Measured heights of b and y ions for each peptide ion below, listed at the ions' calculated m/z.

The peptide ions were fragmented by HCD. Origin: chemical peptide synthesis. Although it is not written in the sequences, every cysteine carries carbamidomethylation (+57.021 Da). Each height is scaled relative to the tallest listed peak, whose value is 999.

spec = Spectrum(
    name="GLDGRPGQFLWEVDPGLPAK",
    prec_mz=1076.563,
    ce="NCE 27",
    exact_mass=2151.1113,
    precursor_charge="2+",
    peakList={147.11: (30, "y1+"), 315.20: (350, "y3+"), 428.29: (20, "y4+"), 499.26: (30, "b5+"), 582.36: (999, "y6+"), 697.39: (30, "y7+"), 785.89: (30, "b14++"), 834.41: (10, "b15++"), 862.92: (30, "b16++"), 919.47: (40, "b17++"), 934.00: (210, "y17++"), 991.51: (20, "y18++"), 1041.55: (20, "b10+"), 1356.67: (30, "b12+"), 1455.74: (50, "b13+"), 1570.76: (729, "b14+"), 1653.86: (20, "y15+"), 1809.96: (20, "y16+"), 1837.92: (160, "b17+")}
)

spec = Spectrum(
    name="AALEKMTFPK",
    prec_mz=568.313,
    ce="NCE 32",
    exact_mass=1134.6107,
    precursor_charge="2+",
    peakList={143.08: (240, "b2+"), 147.11: (320, "y1+"), 244.17: (999, "y2+"), 256.17: (280, "b3+"), 376.21: (120, "y6++"), 385.21: (120, "b4+"), 391.23: (190, "y3+"), 440.73: (80, "y7++"), 492.28: (140, "y4+"), 497.28: (629, "y8++"), 513.30: (20, "b5+"), 532.79: (450, "y9++"), 623.32: (350, "y5+"), 644.34: (110, "b6+"), 745.39: (160, "b7+"), 751.42: (569, "y6+"), 880.46: (579, "y7+"), 892.46: (250, "b8+"), 989.51: (40, "b9+"), 993.54: (330, "y8+")}
)

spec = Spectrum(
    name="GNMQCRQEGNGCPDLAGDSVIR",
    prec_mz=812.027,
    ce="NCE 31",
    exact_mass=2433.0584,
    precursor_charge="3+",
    peakList={172.07: (120, "b2+"), 175.12: (90, "y1+"), 288.20: (70, "y2+"), 303.11: (50, "b3+"), 431.17: (20, "b4+"), 474.30: (210, "y4+"), 502.71: (20, "b8++"), 521.78: (260, "y10++"), 531.22: (30, "b9++"), 588.24: (30, "b10++"), 589.33: (40, "y5+"), 601.80: (20, "y11++"), 616.75: (110, "b11++"), 646.35: (350, "y6+"), 696.76: (60, "b12++"), 717.39: (420, "y7+"), 747.30: (30, "b6+"), 830.47: (250, "y8+"), 875.36: (50, "b7+"), 922.44: (10, "y17++"), 945.50: (160, "y9+"), 1002.45: (100, "y18++"), 1004.40: (120, "b8+"), 1042.55: (999, "y10+"), 1061.43: (60, "b9+"), 1066.48: (60, "y19++"), 1175.47: (60, "b10+"), 1202.58: (40, "y11+"), 1232.49: (80, "b11+"), 1259.60: (40, "y12+"), 1392.52: (130, "b12+")}
)